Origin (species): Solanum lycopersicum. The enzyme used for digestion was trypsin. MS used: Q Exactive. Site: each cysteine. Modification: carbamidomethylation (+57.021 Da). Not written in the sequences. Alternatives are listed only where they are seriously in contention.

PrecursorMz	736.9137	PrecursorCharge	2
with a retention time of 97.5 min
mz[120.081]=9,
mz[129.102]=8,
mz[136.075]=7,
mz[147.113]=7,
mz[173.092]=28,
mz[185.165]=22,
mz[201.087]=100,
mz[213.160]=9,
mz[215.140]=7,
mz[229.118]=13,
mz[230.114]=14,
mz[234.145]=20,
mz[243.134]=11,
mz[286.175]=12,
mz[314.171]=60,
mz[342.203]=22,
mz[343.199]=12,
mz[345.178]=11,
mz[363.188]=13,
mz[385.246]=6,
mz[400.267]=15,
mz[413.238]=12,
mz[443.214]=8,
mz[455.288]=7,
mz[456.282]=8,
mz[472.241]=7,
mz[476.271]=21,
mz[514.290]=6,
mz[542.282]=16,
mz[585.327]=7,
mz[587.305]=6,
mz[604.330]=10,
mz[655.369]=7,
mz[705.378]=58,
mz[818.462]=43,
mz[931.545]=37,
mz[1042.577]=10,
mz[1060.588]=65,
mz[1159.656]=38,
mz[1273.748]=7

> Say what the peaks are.
  201.087 b2+
  1060.588 y9+
  314.171 b3+
  705.378 y6+
  818.462 y7+
  1159.656 y10+
  931.545 y8+
  173.092 a2+
  185.165 int. IV-CO
  342.203 int. EIV
  476.271 y4+
  234.145 y2+
  542.282 b5+
  230.114 int. TQ
  229.118 int. VE
  363.188 y3+
  413.238 b4+
  286.175 a3+
  343.199 int. ITQ
  345.178 y3-H2O+
  243.134 int. EI
  1042.577 y9-H2O+
  604.330 y5+
  213.160 int. IV
  456.282 int. LITQ
  129.102 y1-H2O+
  147.113 y1+
  472.241 int. TQLE
  215.140 int. IT
  455.288 int. IVEL
  655.369 b6+
  587.305 y5-NH3+
  514.290 a5+
  385.246 a4+

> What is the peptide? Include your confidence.
* AEIVELITQLESK	0.99